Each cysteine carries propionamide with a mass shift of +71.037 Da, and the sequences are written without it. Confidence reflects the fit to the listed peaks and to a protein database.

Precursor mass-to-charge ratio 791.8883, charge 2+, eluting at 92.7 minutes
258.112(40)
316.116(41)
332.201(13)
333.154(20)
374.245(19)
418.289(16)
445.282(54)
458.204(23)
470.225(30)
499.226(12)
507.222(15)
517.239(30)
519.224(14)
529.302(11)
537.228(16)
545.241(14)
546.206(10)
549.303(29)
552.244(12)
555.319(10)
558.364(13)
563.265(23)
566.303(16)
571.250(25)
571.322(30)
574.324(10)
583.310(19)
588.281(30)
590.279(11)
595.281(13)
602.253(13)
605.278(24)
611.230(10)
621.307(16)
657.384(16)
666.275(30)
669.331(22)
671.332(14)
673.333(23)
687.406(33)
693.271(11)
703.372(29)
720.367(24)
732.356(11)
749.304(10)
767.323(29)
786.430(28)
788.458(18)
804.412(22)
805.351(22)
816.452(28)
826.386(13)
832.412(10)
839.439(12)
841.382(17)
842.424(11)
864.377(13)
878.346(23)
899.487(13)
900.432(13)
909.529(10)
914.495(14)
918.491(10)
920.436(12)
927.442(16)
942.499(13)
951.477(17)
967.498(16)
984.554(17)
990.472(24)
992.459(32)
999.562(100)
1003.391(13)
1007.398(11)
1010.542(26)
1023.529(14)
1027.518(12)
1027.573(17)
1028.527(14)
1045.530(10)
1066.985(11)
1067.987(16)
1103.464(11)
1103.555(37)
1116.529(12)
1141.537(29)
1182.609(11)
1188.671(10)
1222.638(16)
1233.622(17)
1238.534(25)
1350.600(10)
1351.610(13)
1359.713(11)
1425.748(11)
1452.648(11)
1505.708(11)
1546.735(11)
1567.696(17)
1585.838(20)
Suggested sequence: LLFAIEETEGFGQE
Confidence: confident
Also possible: none found
Molecular formula: C72H107N15O25; Mass error: +3.7 ppm; Intensity explained: 25%; Order taken from the database: L1-F3, F11-E14
Fragment matches: b4 = 445.282; y3-NH3 = 316.116; y2-H2O = 258.112; b10 = 1103.555; b6 = 687.406; y6 = 666.275; y7 = 767.323; b7 = 816.452; y8-H2O = 878.346; internal FGQ = 333.154; b3 = 374.245; a7 = 788.458; y5 = 537.228; b9-H2O = 1028.527; y5-H2O = 519.224; b5 = 558.364; b8-H2O = 899.487; y9-H2O = 1007.398; y13-NH3 = 1452.648; y7-H2O = 749.304

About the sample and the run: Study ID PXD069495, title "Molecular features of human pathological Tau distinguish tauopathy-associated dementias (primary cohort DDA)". Source organism: Homo sapiens. Conditions of this sample: material: cerebral cortex; clinical group: chronic traumatic encephalopathy; extract: sarkosyl-insoluble fraction. Protein cleavage by trypsin. The experiment used timsTOF Pro as its mass spectrometer.